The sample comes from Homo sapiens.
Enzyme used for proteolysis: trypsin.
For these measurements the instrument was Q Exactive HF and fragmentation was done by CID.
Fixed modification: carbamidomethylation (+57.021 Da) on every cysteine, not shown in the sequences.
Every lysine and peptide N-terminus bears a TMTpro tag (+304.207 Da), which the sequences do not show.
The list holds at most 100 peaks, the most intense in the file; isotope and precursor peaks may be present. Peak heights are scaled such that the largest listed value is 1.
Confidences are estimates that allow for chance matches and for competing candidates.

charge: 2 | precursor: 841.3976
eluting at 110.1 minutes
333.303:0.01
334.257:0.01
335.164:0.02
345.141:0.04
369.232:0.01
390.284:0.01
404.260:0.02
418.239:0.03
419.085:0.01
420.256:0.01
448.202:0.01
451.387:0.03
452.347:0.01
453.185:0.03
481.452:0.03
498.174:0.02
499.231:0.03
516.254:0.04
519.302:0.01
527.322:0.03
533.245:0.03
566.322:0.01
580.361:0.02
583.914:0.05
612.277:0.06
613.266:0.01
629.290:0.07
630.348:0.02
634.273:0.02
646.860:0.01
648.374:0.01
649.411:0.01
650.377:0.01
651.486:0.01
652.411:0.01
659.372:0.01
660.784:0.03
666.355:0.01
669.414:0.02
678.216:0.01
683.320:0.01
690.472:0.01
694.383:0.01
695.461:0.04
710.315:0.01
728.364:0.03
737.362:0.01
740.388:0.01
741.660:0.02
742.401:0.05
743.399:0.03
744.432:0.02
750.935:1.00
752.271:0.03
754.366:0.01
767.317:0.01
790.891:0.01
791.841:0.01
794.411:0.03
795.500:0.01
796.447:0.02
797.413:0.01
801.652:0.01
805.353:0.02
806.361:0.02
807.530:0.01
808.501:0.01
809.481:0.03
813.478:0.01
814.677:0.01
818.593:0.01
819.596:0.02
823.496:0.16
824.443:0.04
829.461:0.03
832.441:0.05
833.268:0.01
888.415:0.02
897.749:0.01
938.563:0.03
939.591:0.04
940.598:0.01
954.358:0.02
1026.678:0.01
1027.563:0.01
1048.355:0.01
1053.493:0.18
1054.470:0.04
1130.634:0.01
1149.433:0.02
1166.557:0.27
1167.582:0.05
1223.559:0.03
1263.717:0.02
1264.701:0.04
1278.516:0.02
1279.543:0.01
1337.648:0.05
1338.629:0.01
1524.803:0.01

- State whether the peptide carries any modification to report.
  No modification to report.

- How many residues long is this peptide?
  11 residues in total.

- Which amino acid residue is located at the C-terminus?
  The residue is tyrosine (Y).

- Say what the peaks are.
  345.141	y2
629.290	y5
728.364	y6
888.415	y7
1149.433	y9
1278.516	y10
794.411	b4
1053.493	b6
1166.557	b7
1223.559	b8
1337.648	b9
612.277	y5-NH3
1338.629	b9 isotope

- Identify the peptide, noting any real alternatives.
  {"VETCCVIGNYY": "firm, 99%"}